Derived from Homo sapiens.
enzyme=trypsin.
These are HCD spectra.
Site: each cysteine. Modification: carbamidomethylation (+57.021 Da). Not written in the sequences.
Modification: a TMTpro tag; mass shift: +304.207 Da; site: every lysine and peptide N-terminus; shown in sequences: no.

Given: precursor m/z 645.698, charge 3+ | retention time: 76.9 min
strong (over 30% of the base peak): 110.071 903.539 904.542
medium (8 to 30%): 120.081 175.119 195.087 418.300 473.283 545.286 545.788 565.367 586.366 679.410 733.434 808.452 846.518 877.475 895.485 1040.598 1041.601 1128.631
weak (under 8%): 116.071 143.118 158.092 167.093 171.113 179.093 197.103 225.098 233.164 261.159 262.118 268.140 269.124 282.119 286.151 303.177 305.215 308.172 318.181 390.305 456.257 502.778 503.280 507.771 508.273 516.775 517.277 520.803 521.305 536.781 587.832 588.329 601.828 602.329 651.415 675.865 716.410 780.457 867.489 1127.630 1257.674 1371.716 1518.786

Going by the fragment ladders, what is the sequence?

Since the precursor at m/z 645.698 has charge 3+, its neutral mass is 1934.072 Da.

Start at 19.018 (water plus a proton) and follow the y series from the C-terminus:
y1 175.119: +156.101 = R
y2 303.177: +128.058 = Q
y4 473.283: +170.106 = a gap, perhaps A + V, or G + L/I
y5 586.366: +113.083 = L/I
y6 733.434: +147.068 = F
y7 846.518: +113.084 = L/I
y8 903.539: +57.021 = G
y9 1040.598: +137.059 = H
y10 1127.630: +87.032 = S
Going from the last y ion to the whole peptide (MH+): 807.45 = residues not identified by this step

From the N-terminus, the b series, with one proton (1.007) as its origin:
b1 418.300: +417.293 = L/I with the terminal +304.21
b2 565.367: +147.067 = F
b3 679.410: +114.043 = N
b4 808.452: +129.042 = E
b5 895.485: +87.033 = S

Reading, N- to C-terminus: LFNESHGLFL{170.106}QR (unresolved stretches are given as masses). Read L as L or I.

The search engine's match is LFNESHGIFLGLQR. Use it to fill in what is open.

170.106 = GL (calculated 170.106)
Whole peptide: calculated 1934.070 Da, measured 1934.072.

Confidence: 0.99
Fragment matches: 110.071 = imm(H), 120.081 = imm(F), 143.118 = int. GI-CO, 158.092 = y1-NH3, 167.093 = int. HG-CO, 171.113 = int. GI, 175.119 = y1, 195.087 = int. HG, 197.103 = int. SH-CO, 225.098 = int. SH, 233.164 = int. IF-CO, 261.159 = int. IF, 262.118 = int. FN, 282.119 = int. SHG, 286.151 = y2-NH3, 303.177 = y2, 305.215 = cleaved tag, 308.172 = int. HGI, 318.181 = int. GIF, 390.305 = a1, 418.300 = b1, 456.257 = y4-NH3, 473.283 = y4, 507.771 = b6-H2O²⁺, 516.775 = b6²⁺, 517.277 = b6²⁺ isotope, 520.803 = y9²⁺, 521.305 = y9²⁺ isotope, 545.286 = b7²⁺, 545.788 = b7²⁺ isotope, 565.367 = b2, 586.366 = y5, 601.828 = b8²⁺, 651.415 = a3, 679.410 = b3, 716.410 = y6-NH3, 733.434 = y6, 780.457 = a4, 808.452 = b4, 846.518 = y7, 867.489 = a5, 877.475 = b5-H2O, 895.485 = b5, 903.539 = y8, 904.542 = y8 isotope, 1040.598 = y9, 1127.630 = y10